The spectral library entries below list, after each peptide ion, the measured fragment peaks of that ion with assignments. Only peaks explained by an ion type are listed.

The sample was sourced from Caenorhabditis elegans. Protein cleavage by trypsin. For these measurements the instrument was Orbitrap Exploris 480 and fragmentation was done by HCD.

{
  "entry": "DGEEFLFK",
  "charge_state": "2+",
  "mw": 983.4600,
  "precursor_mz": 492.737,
  "mz": [120.080, 129.102, 130.086, 145.060, 147.112, 173.055, 294.181, 390.203, 407.265, 554.333, 683.373, 795.383, 812.411],
  "ab": [762, 531, 572, 470, 662, 526, 1000, 158, 322, 339, 603, 173, 201],
  "ion": ["immonium F", "y1-H2O", "y1-NH3", "a2", "y1", "b2", "y2", "internal-EFL", "y3", "y4", "y5", "y6-NH3", "y6"]
}
ID confidence: 99%

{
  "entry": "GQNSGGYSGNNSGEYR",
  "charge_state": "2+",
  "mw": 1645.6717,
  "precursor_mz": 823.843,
  "mz": [136.075, 169.060, 175.118, 186.086, 202.081, 243.107, 283.102, 300.128, 338.181, 369.148, 484.174, 524.243, 611.276, 647.242, 725.313, 839.354, 896.379, 965.407, 983.415, 1146.470, 1203.491, 1260.524, 1347.549, 1461.583],
  "ab": [156, 208, 148, 544, 195, 100, 142, 138, 196, 74, 77, 155, 177, 119, 116, 86, 483, 65, 1000, 306, 422, 667, 456, 290],
  "ion": ["immonium Y", "b2-NH3", "y1", "b2", "internal-NS", "internal-QN", "b3-NH3", "b3", "y2", "b4-H2O", "b6-NH3", "y4", "y5", "b7-NH3", "y6", "y7", "y8", "y9-H2O", "y9", "y10", "y11", "y12", "y13", "y14"]
}
ID confidence: 99%

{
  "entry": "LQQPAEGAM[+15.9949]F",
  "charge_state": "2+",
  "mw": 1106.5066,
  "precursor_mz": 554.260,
  "mz": [120.080, 166.085, 225.122, 242.149, 249.122, 276.099, 298.139, 313.121, 370.207, 426.199, 724.353, 795.396],
  "ab": [1000, 100, 125, 290, 88, 82, 74, 135, 77, 51, 59, 73],
  "ion": ["immonium F", "y1", "b2-NH3", "b2", "y2-CH4SO", "internal-GAM[+15.9949]", "internal-PAE", "y2", "b3", "internal-QPAE", "b7", "b8"]
}
ID confidence: 99%

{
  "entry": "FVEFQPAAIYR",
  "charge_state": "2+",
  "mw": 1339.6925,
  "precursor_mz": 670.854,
  "mz": [120.080, 157.108, 158.091, 175.118, 219.148, 229.117, 247.143, 276.133, 338.180, 376.185, 451.264, 690.389, 801.424, 818.446, 965.517, 1094.561],
  "ab": [408, 47, 87, 974, 672, 44, 307, 60, 62, 234, 49, 1000, 69, 280, 323, 481],
  "ion": ["immonium F", "y1-H2O", "y1-NH3", "y1", "a2", "internal-VE", "b2", "internal-FQ", "y2", "b3", "y3", "y6", "y7-NH3", "y7", "y8", "y9"]
}
ID confidence: 99%

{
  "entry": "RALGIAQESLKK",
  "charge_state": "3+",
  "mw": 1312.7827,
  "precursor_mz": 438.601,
  "mz": [129.101, 130.086, 147.112, 275.207, 291.689, 358.202, 398.248, 402.236, 475.323, 483.338, 511.333, 554.374, 582.369, 586.348, 604.362, 710.427, 714.411, 715.393, 732.428, 786.429, 803.451],
  "ab": [819, 181, 269, 148, 97, 175, 1000, 99, 165, 378, 910, 113, 326, 60, 329, 88, 60, 255, 229, 96, 237],
  "ion": ["y1-H2O", "y1-NH3", "y1", "y2", "b6(2+)", "y6-NH3(2+)", "b4", "y7(2+)", "y4", "a5", "b5", "a6", "b6", "y5-H2O", "y5", "b7", "y6-H2O", "y6-NH3", "y6", "y7-NH3", "y7"]
}
ID confidence: 99%